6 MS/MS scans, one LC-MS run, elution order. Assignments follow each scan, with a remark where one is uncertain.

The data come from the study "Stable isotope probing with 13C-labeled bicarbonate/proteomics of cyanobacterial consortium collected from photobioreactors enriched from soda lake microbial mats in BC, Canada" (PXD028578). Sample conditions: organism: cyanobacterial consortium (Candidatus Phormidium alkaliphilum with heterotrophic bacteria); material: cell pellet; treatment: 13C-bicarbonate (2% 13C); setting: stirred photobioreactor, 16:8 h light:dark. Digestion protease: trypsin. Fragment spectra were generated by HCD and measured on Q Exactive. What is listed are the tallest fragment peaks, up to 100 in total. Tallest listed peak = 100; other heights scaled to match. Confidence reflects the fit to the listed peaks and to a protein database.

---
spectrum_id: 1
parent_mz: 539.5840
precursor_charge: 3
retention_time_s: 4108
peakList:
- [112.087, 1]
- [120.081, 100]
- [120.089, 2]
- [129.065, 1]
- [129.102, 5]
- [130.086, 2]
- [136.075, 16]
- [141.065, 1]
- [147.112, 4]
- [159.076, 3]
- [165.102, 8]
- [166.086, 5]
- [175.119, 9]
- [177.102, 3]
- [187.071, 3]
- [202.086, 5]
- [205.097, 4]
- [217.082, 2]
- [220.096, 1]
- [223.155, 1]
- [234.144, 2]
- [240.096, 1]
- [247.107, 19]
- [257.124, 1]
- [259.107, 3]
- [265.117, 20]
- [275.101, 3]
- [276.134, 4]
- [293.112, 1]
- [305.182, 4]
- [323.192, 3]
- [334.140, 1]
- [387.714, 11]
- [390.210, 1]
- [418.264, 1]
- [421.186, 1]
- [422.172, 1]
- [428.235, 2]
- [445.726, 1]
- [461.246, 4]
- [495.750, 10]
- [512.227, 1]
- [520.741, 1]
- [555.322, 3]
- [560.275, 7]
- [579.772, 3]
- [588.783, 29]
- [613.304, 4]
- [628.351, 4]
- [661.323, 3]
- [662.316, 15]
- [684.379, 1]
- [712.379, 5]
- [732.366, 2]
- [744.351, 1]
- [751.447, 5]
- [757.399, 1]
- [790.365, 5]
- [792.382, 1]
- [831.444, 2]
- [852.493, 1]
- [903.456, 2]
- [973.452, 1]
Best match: EYFGETDETVNRR at M+1
How sure: 0.99
Next best: none
Modifications: none
Residues whose order the peaks leave open: E1-Y2, T6-D7, T9-R12
Fragment ions:
112.087: imm. R-NH3
120.081: imm. F
136.075: imm. Y
159.076: GE-CO internal
175.119: y1
177.102: FG-CO internal
187.071: GE internal
205.097: FG internal
217.082: TD internal
265.117: a2
275.101: b2-H2O
293.112: b2
323.192: y5 2+
334.140: FGE internal
387.714: y6 2+
422.172: b3-H2O
428.235: y3-NH3
495.750: y8 2+
560.275: y9 2+
579.772: y10-H2O 2+
588.783: y10 2+
628.351: y5-NH3
662.316: y11 2+
757.399: y6-NH3

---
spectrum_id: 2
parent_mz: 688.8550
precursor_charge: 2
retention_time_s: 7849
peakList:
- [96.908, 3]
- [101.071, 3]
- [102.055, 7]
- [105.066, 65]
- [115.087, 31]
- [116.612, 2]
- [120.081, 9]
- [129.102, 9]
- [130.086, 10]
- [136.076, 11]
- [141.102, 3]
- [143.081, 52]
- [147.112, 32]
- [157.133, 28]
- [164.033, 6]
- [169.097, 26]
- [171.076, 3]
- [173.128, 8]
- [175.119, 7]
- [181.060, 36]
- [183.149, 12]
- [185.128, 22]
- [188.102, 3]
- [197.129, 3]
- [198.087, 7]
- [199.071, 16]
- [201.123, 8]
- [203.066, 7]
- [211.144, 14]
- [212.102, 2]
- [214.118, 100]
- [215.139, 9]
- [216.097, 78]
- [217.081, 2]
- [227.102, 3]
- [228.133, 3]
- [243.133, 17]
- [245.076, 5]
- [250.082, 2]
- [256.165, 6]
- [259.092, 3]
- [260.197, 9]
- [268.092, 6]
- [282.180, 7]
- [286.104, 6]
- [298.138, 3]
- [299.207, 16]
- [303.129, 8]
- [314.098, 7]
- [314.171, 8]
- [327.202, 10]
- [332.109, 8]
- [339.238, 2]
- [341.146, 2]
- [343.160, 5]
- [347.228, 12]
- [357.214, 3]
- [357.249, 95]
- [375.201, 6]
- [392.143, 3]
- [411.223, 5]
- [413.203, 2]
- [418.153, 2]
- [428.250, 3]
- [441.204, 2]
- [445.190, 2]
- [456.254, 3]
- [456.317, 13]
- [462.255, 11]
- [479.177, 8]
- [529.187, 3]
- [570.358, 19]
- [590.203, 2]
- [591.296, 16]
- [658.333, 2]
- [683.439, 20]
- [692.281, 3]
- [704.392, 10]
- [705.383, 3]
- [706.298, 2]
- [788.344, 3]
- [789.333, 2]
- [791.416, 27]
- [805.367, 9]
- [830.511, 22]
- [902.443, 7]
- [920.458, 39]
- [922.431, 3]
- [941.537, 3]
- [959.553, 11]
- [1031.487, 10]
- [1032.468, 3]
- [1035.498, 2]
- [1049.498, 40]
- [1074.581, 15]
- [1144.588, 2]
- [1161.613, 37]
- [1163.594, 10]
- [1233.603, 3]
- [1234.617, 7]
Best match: AAALEESIEDSLK at M+1
How sure: 0.99
Next best: none
Modifications: none
Residues whose order the peaks leave open: S7-I8
Fragment ions:
102.055: imm. E
115.087: a2
129.102: y1-H2O
130.086: y1-NH3
143.081: b2
147.112: y1
214.118: b3
256.165: AAL internal
260.197: y2
299.207: a4
314.098: EDS-H2O internal
314.171: ALE internal
327.202: b4
332.109: EDS internal
347.228: y3
445.190: SIED internal
462.255: y4
591.296: y5
791.416: y7
902.443: y8-H2O
920.458: y8
1031.487: y9-H2O
1032.468: y9-NH3
1049.498: y9

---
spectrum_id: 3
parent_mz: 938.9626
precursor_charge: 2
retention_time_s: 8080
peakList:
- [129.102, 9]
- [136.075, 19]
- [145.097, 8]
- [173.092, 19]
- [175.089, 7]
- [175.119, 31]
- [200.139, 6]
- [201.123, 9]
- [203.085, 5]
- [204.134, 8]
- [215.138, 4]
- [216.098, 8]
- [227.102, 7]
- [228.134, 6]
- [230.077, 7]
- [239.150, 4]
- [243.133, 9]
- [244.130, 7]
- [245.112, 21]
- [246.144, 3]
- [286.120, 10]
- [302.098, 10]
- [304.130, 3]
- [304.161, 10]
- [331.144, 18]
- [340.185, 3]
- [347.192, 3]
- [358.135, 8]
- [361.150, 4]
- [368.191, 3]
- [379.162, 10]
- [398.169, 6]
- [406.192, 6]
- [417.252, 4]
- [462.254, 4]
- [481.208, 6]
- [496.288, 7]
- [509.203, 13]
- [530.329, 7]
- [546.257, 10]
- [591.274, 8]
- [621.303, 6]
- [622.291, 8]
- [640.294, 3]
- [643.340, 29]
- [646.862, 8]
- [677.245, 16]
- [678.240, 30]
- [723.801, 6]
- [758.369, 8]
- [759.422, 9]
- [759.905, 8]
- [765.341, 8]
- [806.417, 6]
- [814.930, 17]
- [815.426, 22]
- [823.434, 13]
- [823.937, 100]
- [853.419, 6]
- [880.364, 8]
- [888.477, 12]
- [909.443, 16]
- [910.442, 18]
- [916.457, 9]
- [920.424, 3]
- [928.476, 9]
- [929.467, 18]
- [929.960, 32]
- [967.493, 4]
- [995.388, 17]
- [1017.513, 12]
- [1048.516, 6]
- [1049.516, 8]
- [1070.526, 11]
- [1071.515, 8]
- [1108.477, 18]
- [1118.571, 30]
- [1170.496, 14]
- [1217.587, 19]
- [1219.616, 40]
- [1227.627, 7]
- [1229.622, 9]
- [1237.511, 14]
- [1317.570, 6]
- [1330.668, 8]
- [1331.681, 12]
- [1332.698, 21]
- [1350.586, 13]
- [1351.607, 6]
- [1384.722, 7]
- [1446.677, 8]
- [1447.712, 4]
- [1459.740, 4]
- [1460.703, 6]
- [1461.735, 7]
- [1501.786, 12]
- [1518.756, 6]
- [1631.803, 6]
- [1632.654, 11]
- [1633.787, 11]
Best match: ATMLEIFAQNTGHSVEK at M+1
How sure: 0.60
Next best: none
Fragment ions:
129.102: y1-H2O
145.097: a2
173.092: b2
286.120: b3-H2O
304.130: b3
462.254: y4
546.257: b5
806.417: b7
853.419: y8-H2O
929.467: prec-H2O 2+
929.960: prec-NH3 2+
1070.526: y10
1217.587: y11
1330.668: y12
1331.681: y12 13C
1459.740: y13

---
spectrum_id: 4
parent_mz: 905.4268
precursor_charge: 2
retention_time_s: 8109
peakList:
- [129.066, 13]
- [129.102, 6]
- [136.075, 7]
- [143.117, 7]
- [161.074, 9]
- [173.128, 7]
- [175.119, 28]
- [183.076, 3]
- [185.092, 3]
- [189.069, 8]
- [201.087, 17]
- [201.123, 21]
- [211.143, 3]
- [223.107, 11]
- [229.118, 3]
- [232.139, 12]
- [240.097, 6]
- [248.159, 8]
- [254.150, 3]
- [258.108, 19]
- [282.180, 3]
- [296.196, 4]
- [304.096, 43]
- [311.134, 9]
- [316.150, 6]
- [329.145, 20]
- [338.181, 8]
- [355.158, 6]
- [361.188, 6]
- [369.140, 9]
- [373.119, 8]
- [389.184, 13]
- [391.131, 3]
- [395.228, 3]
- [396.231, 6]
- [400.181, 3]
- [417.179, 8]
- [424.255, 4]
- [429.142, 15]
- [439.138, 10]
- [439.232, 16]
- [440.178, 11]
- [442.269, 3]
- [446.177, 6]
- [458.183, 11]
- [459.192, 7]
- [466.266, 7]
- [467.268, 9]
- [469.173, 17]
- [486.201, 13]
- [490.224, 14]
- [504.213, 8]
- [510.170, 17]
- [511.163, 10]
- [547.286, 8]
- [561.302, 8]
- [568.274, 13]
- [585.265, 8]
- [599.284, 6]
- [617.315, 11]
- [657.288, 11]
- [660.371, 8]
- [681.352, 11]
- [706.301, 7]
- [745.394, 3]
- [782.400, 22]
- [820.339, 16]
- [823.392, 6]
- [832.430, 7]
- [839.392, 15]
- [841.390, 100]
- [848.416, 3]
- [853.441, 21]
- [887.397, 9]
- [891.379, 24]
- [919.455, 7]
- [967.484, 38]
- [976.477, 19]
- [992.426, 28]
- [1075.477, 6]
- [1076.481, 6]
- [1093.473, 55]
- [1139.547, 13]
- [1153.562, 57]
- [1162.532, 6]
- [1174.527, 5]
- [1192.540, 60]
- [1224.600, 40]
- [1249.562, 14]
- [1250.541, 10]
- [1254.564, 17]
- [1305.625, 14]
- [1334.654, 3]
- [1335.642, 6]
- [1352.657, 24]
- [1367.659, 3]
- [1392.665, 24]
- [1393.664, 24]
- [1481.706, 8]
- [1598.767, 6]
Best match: GMDISIVTTANTDEEGR at M+1
How sure: 0.99
Next best: none
Modifications: none
Residues whose order the peaks leave open: G1-M2, T12-D13
Fragment ions:
161.074: a2
175.119: y1
189.069: b2
232.139: y2
304.096: b3
316.150: DIS internal
389.184: a4
417.179: b4
486.201: b5-H2O
490.224: y4
504.213: b5
599.284: b6-H2O
706.301: y6
820.339: y7
891.379: y8
992.426: y9
1093.473: y10
1174.527: y11-H2O
1192.540: y11
1305.625: y12
1392.665: y13
1393.664: y13 13C

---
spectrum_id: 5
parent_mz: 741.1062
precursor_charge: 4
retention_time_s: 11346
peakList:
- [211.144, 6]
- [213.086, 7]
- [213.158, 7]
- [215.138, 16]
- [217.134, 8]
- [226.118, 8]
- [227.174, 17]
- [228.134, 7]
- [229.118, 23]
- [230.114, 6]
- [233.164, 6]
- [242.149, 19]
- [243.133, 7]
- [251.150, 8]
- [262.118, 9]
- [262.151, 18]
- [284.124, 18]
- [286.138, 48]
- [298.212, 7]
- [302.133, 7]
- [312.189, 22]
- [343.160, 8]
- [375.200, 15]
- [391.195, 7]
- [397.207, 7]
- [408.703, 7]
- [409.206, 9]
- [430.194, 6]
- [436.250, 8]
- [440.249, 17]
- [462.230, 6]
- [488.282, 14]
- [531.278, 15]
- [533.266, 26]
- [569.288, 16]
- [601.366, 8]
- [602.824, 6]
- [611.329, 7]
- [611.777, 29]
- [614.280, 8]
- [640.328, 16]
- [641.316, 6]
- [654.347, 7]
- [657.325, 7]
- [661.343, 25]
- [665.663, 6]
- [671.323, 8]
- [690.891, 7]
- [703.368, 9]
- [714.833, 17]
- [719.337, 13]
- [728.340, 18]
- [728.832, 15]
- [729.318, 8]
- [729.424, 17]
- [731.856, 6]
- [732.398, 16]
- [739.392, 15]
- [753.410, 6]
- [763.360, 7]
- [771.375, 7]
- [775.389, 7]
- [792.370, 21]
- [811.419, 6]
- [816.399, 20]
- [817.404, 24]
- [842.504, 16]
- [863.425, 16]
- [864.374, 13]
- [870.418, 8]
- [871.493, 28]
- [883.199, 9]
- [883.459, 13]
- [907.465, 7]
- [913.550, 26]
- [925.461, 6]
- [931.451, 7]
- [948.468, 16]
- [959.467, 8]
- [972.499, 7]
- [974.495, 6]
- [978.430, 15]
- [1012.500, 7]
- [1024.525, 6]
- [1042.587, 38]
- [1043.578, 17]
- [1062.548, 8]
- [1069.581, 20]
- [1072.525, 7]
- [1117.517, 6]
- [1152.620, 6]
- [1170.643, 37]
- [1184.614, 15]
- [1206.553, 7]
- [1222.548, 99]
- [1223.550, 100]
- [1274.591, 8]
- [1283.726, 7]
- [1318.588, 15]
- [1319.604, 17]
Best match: GLDINDVTHVFNYHIPFDSDSYVHR at M+1
How sure: 0.50
Next best: GLDIN[Deamidated]DVTHVFNYHIPFDSDSYVHR, 0.10
The extra dalton could be deamidation or an isotope peak.
Fragment ions, assuming the first:
286.138: b3
611.777: y10 2+
661.343: y5
728.340: y12-NH3 2+
978.430: y8
1117.517: y18 2+
1222.548: y10
1223.550: y10 13C
1318.588: y11-NH3

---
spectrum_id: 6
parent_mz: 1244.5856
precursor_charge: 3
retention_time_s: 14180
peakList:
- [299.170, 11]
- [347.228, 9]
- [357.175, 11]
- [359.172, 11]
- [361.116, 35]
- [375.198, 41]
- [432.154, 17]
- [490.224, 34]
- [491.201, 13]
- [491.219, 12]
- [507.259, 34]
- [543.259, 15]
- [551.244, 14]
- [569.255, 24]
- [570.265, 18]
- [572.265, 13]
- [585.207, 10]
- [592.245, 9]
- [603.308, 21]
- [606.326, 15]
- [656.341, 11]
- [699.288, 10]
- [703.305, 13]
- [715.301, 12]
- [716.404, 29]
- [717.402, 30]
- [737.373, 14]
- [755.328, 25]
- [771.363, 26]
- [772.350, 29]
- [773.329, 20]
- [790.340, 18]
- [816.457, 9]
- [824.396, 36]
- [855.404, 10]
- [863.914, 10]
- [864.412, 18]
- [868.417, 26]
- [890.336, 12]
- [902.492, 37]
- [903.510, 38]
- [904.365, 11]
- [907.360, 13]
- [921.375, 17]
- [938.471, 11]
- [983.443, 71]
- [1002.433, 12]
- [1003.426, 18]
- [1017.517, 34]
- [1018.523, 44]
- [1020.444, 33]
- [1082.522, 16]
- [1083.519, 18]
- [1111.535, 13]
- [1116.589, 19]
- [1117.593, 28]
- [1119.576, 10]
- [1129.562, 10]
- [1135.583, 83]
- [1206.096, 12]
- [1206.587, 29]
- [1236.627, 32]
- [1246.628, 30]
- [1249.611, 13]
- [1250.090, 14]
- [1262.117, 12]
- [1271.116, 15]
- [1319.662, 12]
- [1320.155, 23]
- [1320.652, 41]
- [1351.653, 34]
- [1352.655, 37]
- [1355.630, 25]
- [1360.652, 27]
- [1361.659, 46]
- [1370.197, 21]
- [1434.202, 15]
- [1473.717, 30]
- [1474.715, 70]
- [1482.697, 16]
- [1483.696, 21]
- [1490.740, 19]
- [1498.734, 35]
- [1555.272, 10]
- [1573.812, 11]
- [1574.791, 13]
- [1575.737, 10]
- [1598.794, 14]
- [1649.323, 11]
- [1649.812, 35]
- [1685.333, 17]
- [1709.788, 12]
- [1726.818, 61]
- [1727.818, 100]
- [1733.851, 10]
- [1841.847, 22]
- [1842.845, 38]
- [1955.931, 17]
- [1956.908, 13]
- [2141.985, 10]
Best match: DNMATSMVEVVQRPFNYC[Carbamidomethyl]IIDEVDSVLIDEAR at M+3
How sure: 0.55
Next best: DNMATSMVEVVQRPFN[Deamidated]YC[Carbamidomethyl]IIDEVDSVLIDEAR at M+2, 0.25
The extra dalton could be deamidation or an isotope peak.
Fragment ions, assuming the first:
359.172: PFN internal
361.116: b3
375.198: y3
432.154: b4
490.224: y4
585.207: FNYC[Carbamidomethyl] internal
603.308: y5
737.373: y13 2+
771.363: b14-NH3 2+
902.492: y8
983.443: b17-NH3 2+
1017.517: y9
1018.523: y9 13C
1116.589: y10
1117.593: y10 13C
1360.652: y12
1361.659: y12 13C
1555.272: y26 2+
1598.794: y27 2+
1649.323: y28 2+
1649.812: y28 2+ 13C